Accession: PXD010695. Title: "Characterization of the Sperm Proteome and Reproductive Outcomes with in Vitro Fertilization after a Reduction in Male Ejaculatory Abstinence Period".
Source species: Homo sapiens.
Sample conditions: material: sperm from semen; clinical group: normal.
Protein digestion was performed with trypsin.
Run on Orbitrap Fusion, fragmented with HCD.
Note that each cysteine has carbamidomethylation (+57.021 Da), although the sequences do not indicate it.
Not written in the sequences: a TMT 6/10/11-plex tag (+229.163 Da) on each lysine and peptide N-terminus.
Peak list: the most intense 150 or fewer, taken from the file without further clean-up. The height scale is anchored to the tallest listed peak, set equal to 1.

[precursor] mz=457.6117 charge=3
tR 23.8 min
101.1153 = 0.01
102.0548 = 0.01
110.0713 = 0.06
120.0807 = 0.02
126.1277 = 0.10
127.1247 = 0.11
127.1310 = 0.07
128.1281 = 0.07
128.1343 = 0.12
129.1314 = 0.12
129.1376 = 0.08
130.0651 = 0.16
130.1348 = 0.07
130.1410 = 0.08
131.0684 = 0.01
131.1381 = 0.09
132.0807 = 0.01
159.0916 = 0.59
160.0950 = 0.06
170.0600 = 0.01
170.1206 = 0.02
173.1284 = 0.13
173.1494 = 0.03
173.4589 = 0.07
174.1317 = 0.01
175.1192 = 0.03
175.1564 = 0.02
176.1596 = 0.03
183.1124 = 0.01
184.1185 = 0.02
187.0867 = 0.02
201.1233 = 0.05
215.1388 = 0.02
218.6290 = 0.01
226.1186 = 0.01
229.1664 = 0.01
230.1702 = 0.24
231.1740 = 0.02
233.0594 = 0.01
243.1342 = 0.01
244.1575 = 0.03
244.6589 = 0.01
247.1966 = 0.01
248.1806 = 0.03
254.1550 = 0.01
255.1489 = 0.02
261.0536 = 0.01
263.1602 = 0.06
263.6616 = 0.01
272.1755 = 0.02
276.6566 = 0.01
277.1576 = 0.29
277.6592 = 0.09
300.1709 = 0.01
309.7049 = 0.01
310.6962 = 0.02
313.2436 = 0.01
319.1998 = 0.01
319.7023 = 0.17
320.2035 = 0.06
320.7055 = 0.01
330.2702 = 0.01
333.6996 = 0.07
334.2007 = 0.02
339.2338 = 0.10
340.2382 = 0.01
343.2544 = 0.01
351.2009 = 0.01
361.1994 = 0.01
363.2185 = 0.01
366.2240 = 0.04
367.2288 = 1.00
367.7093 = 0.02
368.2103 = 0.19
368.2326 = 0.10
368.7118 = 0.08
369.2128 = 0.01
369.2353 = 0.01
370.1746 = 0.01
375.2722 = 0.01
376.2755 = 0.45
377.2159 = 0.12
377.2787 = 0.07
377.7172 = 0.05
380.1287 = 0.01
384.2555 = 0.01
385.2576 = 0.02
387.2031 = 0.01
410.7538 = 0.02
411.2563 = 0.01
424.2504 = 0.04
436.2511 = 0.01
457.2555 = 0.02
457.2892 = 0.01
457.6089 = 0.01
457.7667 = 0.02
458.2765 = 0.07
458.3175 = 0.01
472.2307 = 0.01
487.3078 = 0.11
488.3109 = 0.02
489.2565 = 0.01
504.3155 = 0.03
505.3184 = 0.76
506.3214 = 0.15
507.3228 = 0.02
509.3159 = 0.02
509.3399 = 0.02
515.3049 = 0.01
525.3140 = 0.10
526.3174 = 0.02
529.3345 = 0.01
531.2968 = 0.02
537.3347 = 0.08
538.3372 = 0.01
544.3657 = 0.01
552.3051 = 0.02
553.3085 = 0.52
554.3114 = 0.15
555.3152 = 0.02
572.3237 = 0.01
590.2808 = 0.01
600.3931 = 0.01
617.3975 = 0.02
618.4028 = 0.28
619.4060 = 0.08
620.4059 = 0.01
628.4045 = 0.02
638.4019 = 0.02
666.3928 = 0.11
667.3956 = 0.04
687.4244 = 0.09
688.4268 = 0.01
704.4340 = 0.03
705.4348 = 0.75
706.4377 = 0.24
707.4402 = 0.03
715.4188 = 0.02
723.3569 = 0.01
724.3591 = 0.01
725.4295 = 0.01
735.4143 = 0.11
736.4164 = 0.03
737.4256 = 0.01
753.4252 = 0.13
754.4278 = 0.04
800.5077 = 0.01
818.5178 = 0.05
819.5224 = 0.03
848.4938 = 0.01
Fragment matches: b1+ at 367.2288; y2+ at 505.3184; y4+ at 705.4348; immonium W at 159.0916; b2+ at 553.3085; y1+ at 376.2755; b2++ at 277.1576; y3+ at 618.4028; y4+ isotope at 706.4377; tag ion at 230.1702; b4-H2O++ at 368.2103; y2+ isotope at 506.3214; b2+ isotope at 554.3114; b4+ at 753.4252; int(LS-CO) at 173.1284; b4++ at 377.2159; tag reporter at 129.1314; tag reporter at 128.1343; b4-H2O+ at 735.4143; b3+ at 666.3928; y2-H2O+ at 487.3078; tag reporter at 127.1247; b1+ isotope at 368.2326; a1+ at 339.2338; tag reporter at 126.1277; a2+ at 525.3140; tag reporter at 131.1381; b2++ isotope at 277.6592; y4-H2O+ at 687.4244; y3+ isotope at 619.4060; b4-H2O++ isotope at 368.7118; tag reporter at 130.1410; tag reporter at 129.1376; tag reporter at 128.1281; tag reporter at 127.1310; tag reporter at 130.1348; b3++ at 333.6996; y1+ isotope at 377.2787; immonium W isotope at 160.0950; immonium H at 110.0713; y5+ at 818.5178; b4++ isotope at 377.7172; int(LS) at 201.1233; b4+ isotope at 754.4278; b3+ isotope at 667.3956; y4+ 2nd isotope at 707.4402; b4-H2O+ isotope at 736.4164; y2-H2O++ at 244.1575; y5+ isotope at 819.5224; int(WL-CO) at 272.1755; b1++ at 184.1185; b3++ isotope at 334.2007; y2-H2O+ isotope at 488.3109; a2+ isotope at 526.3174; a3+ at 638.4019; int(LE-CO) at 215.1388; b2+ 2nd isotope at 555.3152; tag ion isotope at 231.1740; y2+ 2nd isotope at 507.3228; y4-H2O+ isotope at 688.4268; a4+ at 725.4295; int(LE) at 243.1342; int(WLS) at 387.2031; b4-H2O++ 2nd isotope at 369.2128; a1+ isotope at 340.2382; y3-H2O+ at 600.3931; prec+++ at 457.6089; int(LS-CO) isotope at 174.1317; b5-H2O+ at 848.4938; y2-H2O++ isotope at 244.6589; immonium E at 102.0548; y5-H2O+ at 800.5077; y3+ 2nd isotope at 620.4059; b4-H2O+ 2nd isotope at 737.4256; y3++ at 309.7049; int(LS-H2O) at 183.1124; int(WL) at 300.1709; b1+ 2nd isotope at 369.2353
Top hit: HWLSLEK [99%]
PTMs: only the fixed ones
Chemical formula: C59[13C]8H105N13[15N]2O15
Precursor mass error: +0.7 ppm
Protein: DnaJ homolog subfamily A member 4 (DNAJA4, Q8WW22)
Taxon: Homo sapiens
Order not fixed by the main ion series: none